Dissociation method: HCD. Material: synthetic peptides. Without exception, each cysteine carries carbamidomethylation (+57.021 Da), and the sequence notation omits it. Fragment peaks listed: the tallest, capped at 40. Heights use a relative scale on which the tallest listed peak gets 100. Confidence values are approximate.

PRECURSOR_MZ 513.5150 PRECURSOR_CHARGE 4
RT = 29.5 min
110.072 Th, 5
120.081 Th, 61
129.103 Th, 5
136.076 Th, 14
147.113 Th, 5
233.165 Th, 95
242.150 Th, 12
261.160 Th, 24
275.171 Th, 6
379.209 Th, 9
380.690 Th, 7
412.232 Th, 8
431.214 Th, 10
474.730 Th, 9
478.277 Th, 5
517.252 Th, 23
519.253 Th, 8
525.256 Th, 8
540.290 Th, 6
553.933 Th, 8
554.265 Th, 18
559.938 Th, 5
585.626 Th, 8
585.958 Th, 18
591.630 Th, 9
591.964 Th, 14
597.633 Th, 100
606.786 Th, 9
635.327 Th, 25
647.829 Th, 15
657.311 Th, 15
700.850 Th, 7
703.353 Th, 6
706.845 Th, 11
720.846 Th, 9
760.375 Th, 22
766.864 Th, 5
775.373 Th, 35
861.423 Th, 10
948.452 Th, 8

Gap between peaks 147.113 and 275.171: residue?
The gap is 128.058, which matches glutamine (Q), residue mass 128.059.

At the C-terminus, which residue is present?
Lysine, symbol K.

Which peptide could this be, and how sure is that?
FILQHVTYTSTGYQHQK [almost certain, 99%]

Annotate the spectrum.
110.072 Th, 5 [immonium H]
120.081 Th, 61 [immonium F]
129.103 Th, 5 [y1-18]
136.076 Th, 14 [immonium Y]
147.113 Th, 5 [y1]
233.165 Th, 95 [a2]
242.150 Th, 12 [internal LQ]
261.160 Th, 24 [b2]
275.171 Th, 6 [y2]
379.209 Th, 9 [internal LQH]
380.690 Th, 7 [y6^2]
412.232 Th, 8 [y3]
431.214 Th, 10 [y7^2]
474.730 Th, 9 [y8^2]
478.277 Th, 5 [internal LQHV]
517.252 Th, 23 [y13^3]
519.253 Th, 8 [none]
525.256 Th, 8 [y9^2]
540.290 Th, 6 [y4]
553.933 Th, 8 [none]
554.265 Th, 18 [none]
559.938 Th, 5 [y14^3]
585.626 Th, 8 [none]
585.958 Th, 18 [none]
591.630 Th, 9 [none]
591.964 Th, 14 [none]
597.633 Th, 100 [y15^3]
606.786 Th, 9 [y10^2]
635.327 Th, 25 [y16^3]
647.829 Th, 15 [none]
657.311 Th, 15 [y11^2]
700.850 Th, 7 [none]
703.353 Th, 6 [y5]
706.845 Th, 11 [y12^2]
720.846 Th, 9 [none]
760.375 Th, 22 [y6]
766.864 Th, 5 [y13-17^2]
775.373 Th, 35 [y13^2]
861.423 Th, 10 [y7]
948.452 Th, 8 [y8]